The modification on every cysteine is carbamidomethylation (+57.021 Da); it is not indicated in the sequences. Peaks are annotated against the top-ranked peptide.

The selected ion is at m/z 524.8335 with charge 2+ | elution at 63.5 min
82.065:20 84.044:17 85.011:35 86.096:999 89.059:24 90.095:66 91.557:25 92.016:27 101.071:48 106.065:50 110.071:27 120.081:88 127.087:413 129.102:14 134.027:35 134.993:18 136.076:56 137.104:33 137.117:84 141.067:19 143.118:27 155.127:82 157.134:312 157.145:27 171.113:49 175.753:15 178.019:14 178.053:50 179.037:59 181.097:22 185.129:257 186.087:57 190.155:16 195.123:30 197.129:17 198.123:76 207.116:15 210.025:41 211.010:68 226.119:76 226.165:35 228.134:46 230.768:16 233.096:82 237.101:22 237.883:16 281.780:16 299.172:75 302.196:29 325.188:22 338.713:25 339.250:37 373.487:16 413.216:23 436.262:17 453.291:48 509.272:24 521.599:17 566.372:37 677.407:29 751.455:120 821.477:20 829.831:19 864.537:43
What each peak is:
155.127	y1 +K(+8.01)
226.165	y2 +A
339.250	y3 +I
453.291	y4 +N
566.372	y5 +I
751.455	y7 +GQ
864.537	y8 +L
185.129	b2 +LA
137.117	y1-18
436.262	y4-17
677.407	y6-17
157.134	a2
143.118	LG-28 internal
171.113	LG internal
186.087	GQ internal
228.134	IN internal
299.172	LGQ internal
413.216	GQIN internal
84.044	imm(Q-17)
86.096	imm(L/I)
101.071	imm(Q)
Likeliest peptide: LALGQINIAK(+8.01) (confidence 0.99)
Modifications: a heavy SILAC label on K10
Calculated mass: 1047.6532 Da
Explained intensity: 58%
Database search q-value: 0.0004
Order not fixed by the main ion series: L1-A2, G4-Q5

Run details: The biological material was derived from Homo sapiens. The sample: strain: HEK293; material: cells; extract: streptavidin pulldown; silac mix: light naive cells vs heavy SBP-tagged eIF4A1-expressing cells. Peptides were generated by digestion with trypsin. The mass spectrometer used for acquisition was Q Exactive.